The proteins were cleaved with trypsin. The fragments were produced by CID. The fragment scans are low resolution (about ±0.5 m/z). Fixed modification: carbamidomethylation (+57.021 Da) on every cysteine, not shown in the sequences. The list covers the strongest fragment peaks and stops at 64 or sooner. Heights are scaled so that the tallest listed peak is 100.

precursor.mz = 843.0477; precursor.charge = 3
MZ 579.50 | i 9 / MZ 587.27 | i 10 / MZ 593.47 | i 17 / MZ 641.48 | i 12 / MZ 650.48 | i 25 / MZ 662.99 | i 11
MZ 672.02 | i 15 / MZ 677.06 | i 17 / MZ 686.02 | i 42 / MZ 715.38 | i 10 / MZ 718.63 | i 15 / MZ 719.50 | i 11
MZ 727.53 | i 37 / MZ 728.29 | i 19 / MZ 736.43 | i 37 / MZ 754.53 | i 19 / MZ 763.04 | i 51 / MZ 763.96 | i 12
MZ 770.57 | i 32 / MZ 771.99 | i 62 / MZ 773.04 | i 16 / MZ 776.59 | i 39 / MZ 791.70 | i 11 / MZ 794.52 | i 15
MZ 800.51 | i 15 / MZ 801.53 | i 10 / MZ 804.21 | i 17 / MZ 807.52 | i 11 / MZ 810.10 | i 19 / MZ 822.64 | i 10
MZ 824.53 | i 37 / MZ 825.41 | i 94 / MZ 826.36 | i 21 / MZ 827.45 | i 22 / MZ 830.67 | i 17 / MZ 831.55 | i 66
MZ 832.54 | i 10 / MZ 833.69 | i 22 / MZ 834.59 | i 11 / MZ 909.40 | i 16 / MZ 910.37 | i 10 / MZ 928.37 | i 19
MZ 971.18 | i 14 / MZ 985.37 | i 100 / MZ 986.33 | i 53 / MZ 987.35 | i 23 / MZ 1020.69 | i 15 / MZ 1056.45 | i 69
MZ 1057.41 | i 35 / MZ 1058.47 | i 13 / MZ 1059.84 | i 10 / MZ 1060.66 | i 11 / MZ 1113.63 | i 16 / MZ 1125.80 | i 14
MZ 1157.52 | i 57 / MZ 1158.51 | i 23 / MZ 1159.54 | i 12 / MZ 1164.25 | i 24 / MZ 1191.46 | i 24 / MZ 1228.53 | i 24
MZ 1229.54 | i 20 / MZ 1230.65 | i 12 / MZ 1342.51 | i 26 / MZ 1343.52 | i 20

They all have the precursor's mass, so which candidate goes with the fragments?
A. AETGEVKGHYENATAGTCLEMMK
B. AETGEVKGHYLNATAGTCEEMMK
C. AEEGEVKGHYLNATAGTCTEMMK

B

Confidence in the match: 0.99
Labelled peaks: y6 at 827.45; y7 at 928.37; y8 at 985.37; y9 at 1056.45; y10 at 1157.52; y10++ at 579.50; y12 at 1342.51; y12++ at 672.02; y14++ at 810.10; y17++ at 971.18; y18++ at 1020.69; y20++ at 1113.63; y21++ at 1164.25; y21+++ at 776.59; b6 at 587.27; b7 at 715.38; b9 at 909.40; b11++ at 593.47; b12++ at 650.48; b13++ at 686.02; b14++ at 736.43; b15++ at 771.99; b16++ at 800.51; b21++ at 1125.80; b12-H2O++ at 641.48; b14-H2O++ at 727.53; b15-H2O++ at 763.04; y11 or y22++ at 1228.53; y8 isotope at 986.33; y9 isotope at 1057.41; y10 isotope at 1158.51; y12 isotope at 1343.52